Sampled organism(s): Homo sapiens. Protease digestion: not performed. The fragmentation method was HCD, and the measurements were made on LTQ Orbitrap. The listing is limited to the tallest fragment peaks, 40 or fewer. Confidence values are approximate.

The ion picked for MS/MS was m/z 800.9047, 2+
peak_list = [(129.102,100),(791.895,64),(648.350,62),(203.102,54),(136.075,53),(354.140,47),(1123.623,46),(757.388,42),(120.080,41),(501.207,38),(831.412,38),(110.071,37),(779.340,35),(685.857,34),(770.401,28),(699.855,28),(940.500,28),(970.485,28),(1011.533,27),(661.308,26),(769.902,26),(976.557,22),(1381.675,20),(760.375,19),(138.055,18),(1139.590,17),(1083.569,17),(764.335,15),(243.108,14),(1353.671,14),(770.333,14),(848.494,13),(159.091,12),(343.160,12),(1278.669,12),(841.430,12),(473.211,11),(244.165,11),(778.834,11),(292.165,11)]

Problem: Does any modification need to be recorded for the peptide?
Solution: Yes, modified as follows: cyclisation to pyroglutamate on the N-terminus.

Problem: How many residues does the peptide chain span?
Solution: Peptide length = 15 residues.

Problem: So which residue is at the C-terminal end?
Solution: S, serine.

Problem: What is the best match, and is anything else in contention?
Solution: (-17.03)-QGGQFLRAVAQRCPS (99%)

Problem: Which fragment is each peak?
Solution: imm F at 120.080 | y2 at 203.102 | int GGQ at 243.108 | b4 at 354.140 | a5 at 473.211 | b5 at 501.207 | b12(2+) at 648.350 | y6 at 661.308 | b13(2+) at 699.855 | y7 at 760.375 | precursor-18(2+) at 791.895 | y8 at 831.412 | b8 at 841.430 | b9 at 940.500 | y9-17 at 970.485 | b10 at 1011.533 | y10-17 at 1083.569 | b11 at 1139.590 | b12-17 at 1278.669 | b13-17 at 1381.675

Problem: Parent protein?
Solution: Palmitoyl-protein thioesterase 1 (PPT1, P50897), residues 116 to 130.